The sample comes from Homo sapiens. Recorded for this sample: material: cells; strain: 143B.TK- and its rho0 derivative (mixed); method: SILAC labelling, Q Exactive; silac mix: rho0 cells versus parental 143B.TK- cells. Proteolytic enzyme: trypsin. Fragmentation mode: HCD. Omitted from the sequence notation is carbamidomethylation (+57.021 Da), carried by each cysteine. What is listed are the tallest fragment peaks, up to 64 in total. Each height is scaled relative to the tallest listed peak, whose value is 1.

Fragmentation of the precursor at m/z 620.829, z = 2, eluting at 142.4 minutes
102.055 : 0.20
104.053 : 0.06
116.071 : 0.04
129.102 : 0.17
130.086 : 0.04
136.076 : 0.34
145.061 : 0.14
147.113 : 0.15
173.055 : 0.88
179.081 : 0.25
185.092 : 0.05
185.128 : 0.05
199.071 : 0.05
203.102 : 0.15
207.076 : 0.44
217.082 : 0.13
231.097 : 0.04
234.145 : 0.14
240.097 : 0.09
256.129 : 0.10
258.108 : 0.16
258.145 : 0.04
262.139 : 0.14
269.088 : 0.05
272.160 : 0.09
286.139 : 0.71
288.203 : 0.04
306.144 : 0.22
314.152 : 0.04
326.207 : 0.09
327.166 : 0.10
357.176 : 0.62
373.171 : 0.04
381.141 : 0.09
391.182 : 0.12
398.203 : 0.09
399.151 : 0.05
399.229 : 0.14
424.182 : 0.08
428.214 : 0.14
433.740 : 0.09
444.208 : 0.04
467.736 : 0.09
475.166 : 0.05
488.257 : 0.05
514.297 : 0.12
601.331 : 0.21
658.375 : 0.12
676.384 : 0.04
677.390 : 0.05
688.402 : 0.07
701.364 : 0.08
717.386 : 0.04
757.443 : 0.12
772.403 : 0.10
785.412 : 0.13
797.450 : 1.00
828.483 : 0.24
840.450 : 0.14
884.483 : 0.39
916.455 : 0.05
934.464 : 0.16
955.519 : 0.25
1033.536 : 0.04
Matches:
  [+43.0058]-ELASPVSPELR, probability 99%
Explained intensity: 51%
Backbone bonds with an ion: 7 of 10
Order taken from the database: P5-V6, P8-E9, L10-R11
Fragment assignments:
102.055 : 0.20 <immonium E>
104.053 : 0.06 <unassigned>
116.071 : 0.04 <unassigned>
129.102 : 0.17 <unassigned>
130.086 : 0.04 <unassigned>
136.076 : 0.34 <unassigned>
145.061 : 0.14 <a1>
147.113 : 0.15 <unassigned>
173.055 : 0.88 <b1>
179.081 : 0.25 <unassigned>
185.092 : 0.05 <internal SP>
185.128 : 0.05 <internal LA>
199.071 : 0.05 <unassigned>
203.102 : 0.15 <unassigned>
207.076 : 0.44 <unassigned>
217.082 : 0.13 <unassigned>
231.097 : 0.04 <unassigned>
234.145 : 0.14 <unassigned>
240.097 : 0.09 <unassigned>
256.129 : 0.10 <internal ASP>
258.108 : 0.16 <unassigned>
258.145 : 0.04 <a2>
262.139 : 0.14 <unassigned>
269.088 : 0.05 <unassigned>
272.160 : 0.09 <internal LAS>
286.139 : 0.71 <b2>
288.203 : 0.04 <y2>
306.144 : 0.22 <unassigned>
314.152 : 0.04 <unassigned>
326.207 : 0.09 <unassigned>
327.166 : 0.10 <unassigned>
357.176 : 0.62 <b3>
373.171 : 0.04 <unassigned>
381.141 : 0.09 <unassigned>
391.182 : 0.12 <unassigned>
398.203 : 0.09 <unassigned>
399.151 : 0.05 <unassigned>
399.229 : 0.14 <y7^2>
424.182 : 0.08 <unassigned>
428.214 : 0.14 <unassigned>
433.740 : 0.09 <y8-H2O^2>
444.208 : 0.04 <b4>
467.736 : 0.09 <unassigned>
475.166 : 0.05 <unassigned>
488.257 : 0.05 <unassigned>
514.297 : 0.12 <y4>
601.331 : 0.21 <y5>
658.375 : 0.12 <unassigned>
676.384 : 0.04 <unassigned>
677.390 : 0.05 <unassigned>
688.402 : 0.07 <unassigned>
701.364 : 0.08 <unassigned>
717.386 : 0.04 <unassigned>
757.443 : 0.12 <unassigned>
772.403 : 0.10 <unassigned>
785.412 : 0.13 <unassigned>
797.450 : 1.00 <y7>
828.483 : 0.24 <unassigned>
840.450 : 0.14 <unassigned>
884.483 : 0.39 <y8>
916.455 : 0.05 <unassigned>
934.464 : 0.16 <unassigned>
955.519 : 0.25 <y9>
1033.536 : 0.04 <unassigned>